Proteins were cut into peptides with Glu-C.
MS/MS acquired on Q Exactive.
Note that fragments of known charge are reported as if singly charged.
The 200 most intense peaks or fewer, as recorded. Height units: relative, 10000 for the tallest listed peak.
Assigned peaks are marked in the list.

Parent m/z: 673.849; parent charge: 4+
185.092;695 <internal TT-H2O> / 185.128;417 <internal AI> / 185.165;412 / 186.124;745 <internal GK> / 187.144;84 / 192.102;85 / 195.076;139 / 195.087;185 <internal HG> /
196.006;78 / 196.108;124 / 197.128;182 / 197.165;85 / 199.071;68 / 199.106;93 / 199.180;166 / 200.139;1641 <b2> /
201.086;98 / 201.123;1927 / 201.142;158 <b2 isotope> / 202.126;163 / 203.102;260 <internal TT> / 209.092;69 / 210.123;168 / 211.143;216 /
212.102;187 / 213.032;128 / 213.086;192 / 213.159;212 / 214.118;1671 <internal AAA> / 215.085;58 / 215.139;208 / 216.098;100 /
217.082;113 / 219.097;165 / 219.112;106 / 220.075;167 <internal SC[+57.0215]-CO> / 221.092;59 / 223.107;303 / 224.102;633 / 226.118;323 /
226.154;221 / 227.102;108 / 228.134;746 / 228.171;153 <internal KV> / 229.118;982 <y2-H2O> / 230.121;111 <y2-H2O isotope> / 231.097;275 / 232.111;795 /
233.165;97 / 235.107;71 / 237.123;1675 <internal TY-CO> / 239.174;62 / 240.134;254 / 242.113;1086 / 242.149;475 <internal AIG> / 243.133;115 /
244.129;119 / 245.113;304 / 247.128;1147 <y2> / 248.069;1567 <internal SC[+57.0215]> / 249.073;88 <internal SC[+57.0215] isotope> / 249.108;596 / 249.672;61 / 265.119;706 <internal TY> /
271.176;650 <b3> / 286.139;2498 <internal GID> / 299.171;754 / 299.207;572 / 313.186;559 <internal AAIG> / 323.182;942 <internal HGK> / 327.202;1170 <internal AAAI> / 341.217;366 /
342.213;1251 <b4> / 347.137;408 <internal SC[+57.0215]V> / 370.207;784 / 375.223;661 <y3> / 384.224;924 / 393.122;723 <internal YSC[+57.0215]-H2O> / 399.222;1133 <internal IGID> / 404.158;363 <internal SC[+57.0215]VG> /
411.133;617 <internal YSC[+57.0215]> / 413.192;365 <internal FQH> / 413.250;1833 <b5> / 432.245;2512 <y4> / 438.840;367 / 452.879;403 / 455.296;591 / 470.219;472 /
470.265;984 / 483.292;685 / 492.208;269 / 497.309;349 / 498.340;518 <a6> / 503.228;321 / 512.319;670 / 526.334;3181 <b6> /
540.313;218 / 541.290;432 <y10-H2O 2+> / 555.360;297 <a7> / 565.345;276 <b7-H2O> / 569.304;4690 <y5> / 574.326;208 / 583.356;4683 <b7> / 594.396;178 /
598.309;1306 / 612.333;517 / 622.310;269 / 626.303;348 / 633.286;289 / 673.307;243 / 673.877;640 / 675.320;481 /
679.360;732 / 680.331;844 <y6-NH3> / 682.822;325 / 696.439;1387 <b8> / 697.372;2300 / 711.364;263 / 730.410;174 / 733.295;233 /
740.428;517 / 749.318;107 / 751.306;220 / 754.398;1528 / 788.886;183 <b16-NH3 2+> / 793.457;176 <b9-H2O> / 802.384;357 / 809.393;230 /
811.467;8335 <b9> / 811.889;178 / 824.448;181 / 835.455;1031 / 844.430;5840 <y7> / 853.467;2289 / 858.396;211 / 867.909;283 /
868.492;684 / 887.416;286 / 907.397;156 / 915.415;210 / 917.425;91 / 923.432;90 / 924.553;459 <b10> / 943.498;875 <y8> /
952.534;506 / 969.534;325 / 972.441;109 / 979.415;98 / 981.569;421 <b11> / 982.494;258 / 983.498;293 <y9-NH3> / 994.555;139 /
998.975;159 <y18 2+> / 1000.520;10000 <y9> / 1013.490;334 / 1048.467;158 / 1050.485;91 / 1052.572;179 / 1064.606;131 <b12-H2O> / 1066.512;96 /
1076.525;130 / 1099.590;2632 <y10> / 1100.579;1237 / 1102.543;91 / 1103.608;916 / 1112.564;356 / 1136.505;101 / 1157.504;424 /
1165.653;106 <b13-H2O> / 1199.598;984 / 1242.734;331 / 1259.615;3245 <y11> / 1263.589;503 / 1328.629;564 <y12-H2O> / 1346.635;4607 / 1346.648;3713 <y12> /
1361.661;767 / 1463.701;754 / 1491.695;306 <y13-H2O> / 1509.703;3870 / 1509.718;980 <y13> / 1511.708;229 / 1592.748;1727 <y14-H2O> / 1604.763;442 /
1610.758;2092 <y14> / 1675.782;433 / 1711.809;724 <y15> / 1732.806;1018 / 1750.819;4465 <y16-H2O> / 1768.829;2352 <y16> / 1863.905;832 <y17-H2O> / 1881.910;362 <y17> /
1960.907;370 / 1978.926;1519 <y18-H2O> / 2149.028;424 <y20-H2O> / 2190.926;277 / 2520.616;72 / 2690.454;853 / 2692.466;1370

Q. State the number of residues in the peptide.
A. Number of residues: 26.

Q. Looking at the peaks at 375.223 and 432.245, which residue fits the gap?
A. The separation is 57.022, consistent with glycine (G) at residue mass 57.021.

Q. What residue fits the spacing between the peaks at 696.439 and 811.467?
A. The spacing comes out at 115.028. That corresponds to aspartate (D), residue mass 115.027.

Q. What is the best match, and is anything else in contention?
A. AKAAAIGIDLGTTYSC[+57.0215]VGVFQHGKVE
Estimated confidence: 99%
Runners-up: n/a